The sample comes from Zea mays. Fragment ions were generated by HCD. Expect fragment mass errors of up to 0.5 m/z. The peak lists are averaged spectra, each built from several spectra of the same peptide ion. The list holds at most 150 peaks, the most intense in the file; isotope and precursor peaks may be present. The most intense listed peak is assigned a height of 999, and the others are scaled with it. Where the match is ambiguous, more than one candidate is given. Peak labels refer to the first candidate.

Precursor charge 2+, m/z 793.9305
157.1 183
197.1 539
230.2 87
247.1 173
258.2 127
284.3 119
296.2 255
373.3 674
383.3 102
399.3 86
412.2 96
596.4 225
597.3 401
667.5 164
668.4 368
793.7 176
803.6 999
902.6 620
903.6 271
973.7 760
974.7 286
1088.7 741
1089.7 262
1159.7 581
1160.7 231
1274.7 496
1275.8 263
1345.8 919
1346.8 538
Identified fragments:
- 373.3: y3
- 803.6: y7
- 902.6: y8
- 973.7: y9
- 1088.7: y10
- 1159.7: y11
- 1274.7: y12
- 1345.8: y13
- 157.1: y1-H2O
- 258.2: y2-H2O
- 296.2: b3-NH3
- 596.4: b6-H2O
- 597.3: b6-NH3
- 667.5: b7-H2O
- 668.4: b7-NH3
- 903.6: y8 13C
- 974.7: y9 13C
- 1089.7: y10 13C
- 1160.7: y11 13C
- 1275.8: y12 13C
- 1346.8: y13 13C
Best match: QLADADAVLLGFPTR
Estimated probability: 0.99
Calculated mass: 1585.8464 Da
Explained intensity: 87%
Cleavages seen: 8 of 14